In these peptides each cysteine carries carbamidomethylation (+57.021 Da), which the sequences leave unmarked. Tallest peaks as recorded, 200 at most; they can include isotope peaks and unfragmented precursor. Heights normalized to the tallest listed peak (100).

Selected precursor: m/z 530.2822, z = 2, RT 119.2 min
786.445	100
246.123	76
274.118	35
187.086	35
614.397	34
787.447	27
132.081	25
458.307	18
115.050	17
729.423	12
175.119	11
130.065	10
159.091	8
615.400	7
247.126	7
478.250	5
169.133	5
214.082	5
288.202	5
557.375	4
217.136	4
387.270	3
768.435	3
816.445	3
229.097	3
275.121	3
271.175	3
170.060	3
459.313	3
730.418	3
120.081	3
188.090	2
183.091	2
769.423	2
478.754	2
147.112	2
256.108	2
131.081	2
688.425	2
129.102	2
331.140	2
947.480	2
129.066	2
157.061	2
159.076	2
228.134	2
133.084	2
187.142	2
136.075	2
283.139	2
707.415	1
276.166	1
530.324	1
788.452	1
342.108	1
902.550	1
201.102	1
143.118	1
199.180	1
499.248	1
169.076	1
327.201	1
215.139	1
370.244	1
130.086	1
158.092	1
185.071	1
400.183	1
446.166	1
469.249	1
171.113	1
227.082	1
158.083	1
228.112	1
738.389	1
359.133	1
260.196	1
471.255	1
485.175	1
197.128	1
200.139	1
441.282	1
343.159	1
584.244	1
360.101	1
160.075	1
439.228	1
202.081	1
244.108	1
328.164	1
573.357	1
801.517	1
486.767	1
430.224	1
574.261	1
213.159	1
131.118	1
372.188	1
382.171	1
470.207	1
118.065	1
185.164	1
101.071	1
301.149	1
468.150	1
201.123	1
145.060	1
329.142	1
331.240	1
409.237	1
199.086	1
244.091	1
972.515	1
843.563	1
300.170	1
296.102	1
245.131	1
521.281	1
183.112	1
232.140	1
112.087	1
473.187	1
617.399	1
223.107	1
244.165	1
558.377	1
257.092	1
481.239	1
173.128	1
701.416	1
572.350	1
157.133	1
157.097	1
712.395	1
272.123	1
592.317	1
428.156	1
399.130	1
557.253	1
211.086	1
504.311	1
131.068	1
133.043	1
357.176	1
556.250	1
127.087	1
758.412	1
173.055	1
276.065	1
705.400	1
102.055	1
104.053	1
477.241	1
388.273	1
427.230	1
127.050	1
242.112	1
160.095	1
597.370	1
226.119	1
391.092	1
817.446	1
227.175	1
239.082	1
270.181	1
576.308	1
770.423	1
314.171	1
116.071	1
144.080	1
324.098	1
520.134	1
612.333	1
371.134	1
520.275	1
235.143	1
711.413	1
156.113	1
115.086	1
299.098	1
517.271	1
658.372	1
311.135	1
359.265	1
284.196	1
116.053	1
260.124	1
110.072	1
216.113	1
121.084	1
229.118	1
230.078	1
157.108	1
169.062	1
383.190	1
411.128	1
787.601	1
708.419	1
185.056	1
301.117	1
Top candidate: SWGDGVAVLR - secure, 99%
PTMs: none | Chemical formula: C47H74N14O14 | Theoretical neutral mass: 1058.5509 Da | Error: -1.0 ppm | Share of listed intensity explained: 66% | Bonds covered: 9 of 9 | From protein: Carnitine O-palmitoyltransferase 2, mitochondrial (CPT2, P23786) | Protein's organism: Homo sapiens | Order taken from the database: none
Marked peaks:
m/z 175.119: y1+
m/z 288.202: y2+
m/z 387.270: y3+
m/z 458.307: y4+
m/z 557.375: y5+
m/z 614.397: y6+
m/z 729.423: y7+
m/z 786.445: y8+
m/z 972.515: y9+
m/z 486.767: y9++
m/z 274.118: b2+
m/z 331.140: b3+
m/z 446.166: b4+
m/z 157.108: y1-H2O+
m/z 158.092: y1-NH3+
m/z 271.175: y2-NH3+
m/z 370.244: y3-NH3+
m/z 441.282: y4-NH3+
m/z 597.370: y6-NH3+
m/z 711.413: y7-H2O+
m/z 712.395: y7-NH3+
m/z 768.435: y8-H2O+
m/z 769.423: y8-NH3+
m/z 478.250: y9-NH3++
m/z 256.108: b2-H2O+
m/z 428.156: b4-H2O+
m/z 485.175: b5-H2O+
m/z 584.244: b6-H2O+
m/z 246.123: a2+
m/z 521.281: parent-H2O++
m/z 129.102: int(GV-CO)
m/z 143.118: int(VA-CO)
m/z 145.060: int(GD-CO)
m/z 157.097: int(GV)
m/z 171.113: int(VA)
m/z 173.055: int(GD)
m/z 185.164: int(VL-CO)
m/z 213.159: int(VL)
m/z 216.113: int(WG-CO)
m/z 228.134: int(GVA)
m/z 230.078: int(GDG)
m/z 244.108: int(WG)
m/z 270.181: int(VAV)
m/z 272.123: int(DGV)
m/z 284.196: int(AVL)
m/z 327.201: int(GVAV)
m/z 329.142: int(GDGV)
m/z 343.159: int(DGVA)
m/z 359.133: int(WGD)
m/z 112.087: imm. R-NH3
m/z 159.091: imm. W
m/z 160.095: imm. W iso1
m/z 247.126: a2+ iso1
m/z 275.121: b2+ iso1
m/z 388.273: y3+ iso1
m/z 459.313: y4+ iso1
m/z 478.754: y9-NH3++ iso1
m/z 558.377: y5+ iso1
m/z 615.400: y6+ iso1
m/z 770.423: y8-NH3+ iso1
m/z 787.447: y8+ iso1
m/z 788.452: y8+ iso2

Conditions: The sample was obtained from Homo sapiens. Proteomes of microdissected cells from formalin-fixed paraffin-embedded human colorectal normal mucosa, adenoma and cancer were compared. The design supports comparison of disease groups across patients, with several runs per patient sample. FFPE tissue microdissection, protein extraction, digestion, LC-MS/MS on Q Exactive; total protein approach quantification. MS/MS fragmentation: HCD.